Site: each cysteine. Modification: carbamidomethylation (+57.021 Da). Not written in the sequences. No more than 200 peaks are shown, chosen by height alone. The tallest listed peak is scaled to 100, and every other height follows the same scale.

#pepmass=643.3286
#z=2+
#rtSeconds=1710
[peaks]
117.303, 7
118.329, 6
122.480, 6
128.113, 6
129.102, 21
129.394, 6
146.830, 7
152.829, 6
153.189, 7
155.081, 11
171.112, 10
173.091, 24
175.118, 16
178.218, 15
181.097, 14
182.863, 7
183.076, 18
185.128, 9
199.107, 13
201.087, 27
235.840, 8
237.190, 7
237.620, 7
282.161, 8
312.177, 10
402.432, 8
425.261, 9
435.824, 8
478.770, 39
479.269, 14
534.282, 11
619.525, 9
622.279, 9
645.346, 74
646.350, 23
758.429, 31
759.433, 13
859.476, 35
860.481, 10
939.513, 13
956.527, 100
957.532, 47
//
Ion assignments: internal IG = 171.11, a2 = 173.09, y1 = 175.12, internal PT-H2O = 181.10, b2-H2O = 183.08, internal PT = 199.11, b2 = 201.09, y2 = 312.18, y3 = 425.26, y8^2 = 478.77, y8^2 13C = 479.27, y9-H2O^2 = 534.28, y5 = 645.35, y5 13C = 646.35, y6 = 758.43, y6 13C = 759.43, y7 = 859.48, y7 13C = 860.48, y8 = 956.53, y8 13C = 957.53
ID: EAEPTIGYIHR
Estimated confidence: very high, 99%
Could also be: none close
Mods: none | Elemental formula: C57H88N16O18 | Calculated mass: 1284.6463 Da | Error: -2.8 ppm | Explained intensity: 74% | Cleavages seen: 8 of 10 | Organism: Flavobacterium johnsoniae | Precursor neutral mass: 1284.643 Da | Residues the ladder does not order: E1-A2, G7-Y8

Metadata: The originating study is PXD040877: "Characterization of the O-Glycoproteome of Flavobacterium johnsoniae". The sample originates from Flavobacterium johnsoniae UW101. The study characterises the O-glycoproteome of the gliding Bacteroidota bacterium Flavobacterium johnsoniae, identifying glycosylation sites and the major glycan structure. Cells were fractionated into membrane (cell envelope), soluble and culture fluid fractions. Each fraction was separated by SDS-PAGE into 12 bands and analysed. Experimental condition: strain: UW101; extract: SDS-PAGE gel bands, trypsin digest. Digestion of the proteins employed trypsin. Analysis was carried out on Orbitrap Fusion Lumos.